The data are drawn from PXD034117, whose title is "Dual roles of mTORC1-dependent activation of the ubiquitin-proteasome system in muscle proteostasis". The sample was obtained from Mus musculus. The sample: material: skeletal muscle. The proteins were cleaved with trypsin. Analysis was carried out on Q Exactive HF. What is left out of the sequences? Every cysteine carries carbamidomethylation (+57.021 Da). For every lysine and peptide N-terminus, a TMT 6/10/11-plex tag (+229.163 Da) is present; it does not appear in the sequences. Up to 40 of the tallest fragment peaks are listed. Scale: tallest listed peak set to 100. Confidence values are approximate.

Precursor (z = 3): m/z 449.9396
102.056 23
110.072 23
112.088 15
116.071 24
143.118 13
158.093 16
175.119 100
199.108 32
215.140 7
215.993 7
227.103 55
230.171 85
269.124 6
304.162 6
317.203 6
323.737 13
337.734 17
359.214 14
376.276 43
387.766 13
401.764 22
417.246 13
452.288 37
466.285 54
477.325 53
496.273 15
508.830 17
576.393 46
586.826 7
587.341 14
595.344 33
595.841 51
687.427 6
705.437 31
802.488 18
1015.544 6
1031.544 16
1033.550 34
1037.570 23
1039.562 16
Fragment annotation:
  102.056 immonium E
  112.088 immonium R-NH3
  158.093 y1-NH3
  175.119 y1
  230.171 cleaved tag
  304.162 y2
  317.203 b1
  337.734 b2++
  401.764 b3++
  417.246 y3
  466.285 b4++
First choice: SKQELER
Estimated probability: 99%
Modified residues: only the fixed ones
Molecular formula: C52[13C]8H104N14[15N]2O18
Calculated monoisotopic mass: 1346.7924 Da
Precursor mass error: +3.4 ppm
Matched intensity: 35%
Bonds covered: 6 of 6
Protein: Tripartite motif-containing protein 16 (Trim16, Q99PP9)
Position in protein: 257-263
Order taken from the database: none